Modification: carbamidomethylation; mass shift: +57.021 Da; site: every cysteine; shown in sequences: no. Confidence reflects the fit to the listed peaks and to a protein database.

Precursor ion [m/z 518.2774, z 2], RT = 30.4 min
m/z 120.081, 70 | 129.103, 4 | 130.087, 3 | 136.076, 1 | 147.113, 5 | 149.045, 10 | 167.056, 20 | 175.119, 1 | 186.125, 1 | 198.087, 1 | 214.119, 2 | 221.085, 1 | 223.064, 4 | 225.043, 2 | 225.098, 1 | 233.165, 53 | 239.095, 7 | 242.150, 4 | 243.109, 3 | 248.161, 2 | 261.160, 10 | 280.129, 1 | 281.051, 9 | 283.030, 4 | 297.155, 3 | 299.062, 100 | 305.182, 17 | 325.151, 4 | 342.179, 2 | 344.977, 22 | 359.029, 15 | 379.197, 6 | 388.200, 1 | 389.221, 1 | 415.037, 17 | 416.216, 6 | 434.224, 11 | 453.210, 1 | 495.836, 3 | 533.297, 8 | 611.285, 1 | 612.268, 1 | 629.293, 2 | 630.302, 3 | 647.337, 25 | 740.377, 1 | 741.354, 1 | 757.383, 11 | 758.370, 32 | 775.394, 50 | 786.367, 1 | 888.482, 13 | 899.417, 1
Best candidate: FLQNVEGTK (confident)
Mods: none
Molecular formula: C46H74N12O15
Theoretical neutral mass: 1034.5397 Da
Intensity explained: 59%
Source protein: Storkhead-box protein 1 (STOX1, Q6ZVD7)
Precursor neutral mass: 1034.540 Da
Order taken from the database: none
Peak annotations:
  120.081 immonium F
  233.165 a2
  775.394 y7
  758.370 y7-17
  647.337 y6
  305.182 y3
  888.482 y8
  434.224 y4
  757.383 y7-18
  261.160 b2
  533.297 y5
  379.197 y7-18(2+)
  416.216 y4-18
  147.113 y1
  129.103 y1-18
  242.150 internal LQ
  130.087 y1-17
  243.109 internal QN
  248.161 y2
  342.179 internal QNV
  214.119 internal NV
  186.125 internal NV-28
  389.221 b3
  388.200 y7(2+)

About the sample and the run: This sample is of Homo sapiens origin. The fragmentation method was HCD.